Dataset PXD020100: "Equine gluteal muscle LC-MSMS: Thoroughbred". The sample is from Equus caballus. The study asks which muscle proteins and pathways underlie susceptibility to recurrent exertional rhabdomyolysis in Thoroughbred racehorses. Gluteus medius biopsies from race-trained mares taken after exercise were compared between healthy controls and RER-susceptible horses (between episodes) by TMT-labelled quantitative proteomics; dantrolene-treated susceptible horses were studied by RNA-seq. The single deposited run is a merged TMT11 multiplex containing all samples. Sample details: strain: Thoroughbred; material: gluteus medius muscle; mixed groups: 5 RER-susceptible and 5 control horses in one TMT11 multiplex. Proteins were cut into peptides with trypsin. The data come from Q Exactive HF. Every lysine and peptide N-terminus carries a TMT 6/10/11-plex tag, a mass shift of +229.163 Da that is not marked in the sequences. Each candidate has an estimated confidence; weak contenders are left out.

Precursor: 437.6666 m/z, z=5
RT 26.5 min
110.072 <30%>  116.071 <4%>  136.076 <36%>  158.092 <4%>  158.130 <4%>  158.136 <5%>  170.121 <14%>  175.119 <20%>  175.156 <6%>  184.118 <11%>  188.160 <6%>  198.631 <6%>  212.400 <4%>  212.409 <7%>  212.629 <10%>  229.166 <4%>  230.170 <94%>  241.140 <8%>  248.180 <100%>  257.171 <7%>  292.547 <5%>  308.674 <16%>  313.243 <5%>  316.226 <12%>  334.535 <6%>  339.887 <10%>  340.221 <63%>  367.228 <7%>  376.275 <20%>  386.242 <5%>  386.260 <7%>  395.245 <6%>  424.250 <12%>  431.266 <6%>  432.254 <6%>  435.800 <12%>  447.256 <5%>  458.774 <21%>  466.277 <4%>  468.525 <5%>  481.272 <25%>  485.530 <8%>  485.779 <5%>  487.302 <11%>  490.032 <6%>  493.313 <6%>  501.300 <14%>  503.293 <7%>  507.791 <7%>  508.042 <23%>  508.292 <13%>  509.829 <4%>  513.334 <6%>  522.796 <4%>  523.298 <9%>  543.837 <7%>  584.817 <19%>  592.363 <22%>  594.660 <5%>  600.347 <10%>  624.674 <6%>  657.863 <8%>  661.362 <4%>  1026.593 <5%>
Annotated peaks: 376.275: y1, 513.334: y2, 257.171: y2²⁺, 435.800: y3²⁺, 493.313: y4²⁺, 543.837: y5²⁺, 592.363: y6²⁺, 395.245: y6³⁺, 367.228: b1, 184.118: b1²⁺, 424.250: b2, 212.629: b2²⁺, 481.272: b3, 241.140: b3²⁺, 501.300: b5²⁺, 334.535: b5³⁺, 600.347: b7²⁺, 657.863: b8²⁺, 110.072: immonium H, 136.076: immonium Y, 230.170: intact tag
Possible identities:
#1 HGGYKPTDKHK [99%]
Theoretical neutral mass: 2183.2986 Da; Protein: Creatine kinase M-type (CKM, F7BR99); Position in protein: 97-107; Species: Equus caballus; Measured neutral mass: 2183.297 Da; Order not fixed by the main ion series: Y4-K5